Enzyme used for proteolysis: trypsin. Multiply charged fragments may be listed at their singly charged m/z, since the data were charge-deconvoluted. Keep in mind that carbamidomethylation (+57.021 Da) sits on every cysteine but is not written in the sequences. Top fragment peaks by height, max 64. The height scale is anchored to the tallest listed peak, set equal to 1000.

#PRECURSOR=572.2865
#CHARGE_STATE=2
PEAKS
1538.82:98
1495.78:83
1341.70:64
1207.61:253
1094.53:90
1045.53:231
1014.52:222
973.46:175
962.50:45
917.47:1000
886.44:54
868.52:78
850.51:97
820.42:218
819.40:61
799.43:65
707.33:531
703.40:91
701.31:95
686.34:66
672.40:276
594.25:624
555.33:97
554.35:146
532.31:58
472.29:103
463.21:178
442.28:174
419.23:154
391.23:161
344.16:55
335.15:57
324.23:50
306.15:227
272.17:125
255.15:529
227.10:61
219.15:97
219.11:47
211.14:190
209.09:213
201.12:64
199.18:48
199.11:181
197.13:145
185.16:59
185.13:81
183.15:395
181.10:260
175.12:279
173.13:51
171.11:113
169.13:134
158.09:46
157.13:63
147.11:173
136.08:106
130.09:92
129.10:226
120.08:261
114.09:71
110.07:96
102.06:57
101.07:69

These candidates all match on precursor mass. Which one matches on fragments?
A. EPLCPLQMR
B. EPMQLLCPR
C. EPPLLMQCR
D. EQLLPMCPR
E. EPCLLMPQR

C fits best. Matches (b and y ions) = 4 for A, 5 for B, 9 for C, 3 for D and 4 for E.

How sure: 0.99
Marked peaks:
175.12 y1
335.15 y2
463.21 y3
594.25 y4
707.33 y5
820.42 y6
917.47 y7
1014.52 y8
227.10 b2
158.09 y1-NH3
209.09 b2-H2O
306.15 b3-H2O
419.23 b4-H2O
532.31 b5-H2O
102.06 a1
199.11 a2
324.23 int PLL
101.07 immonium Q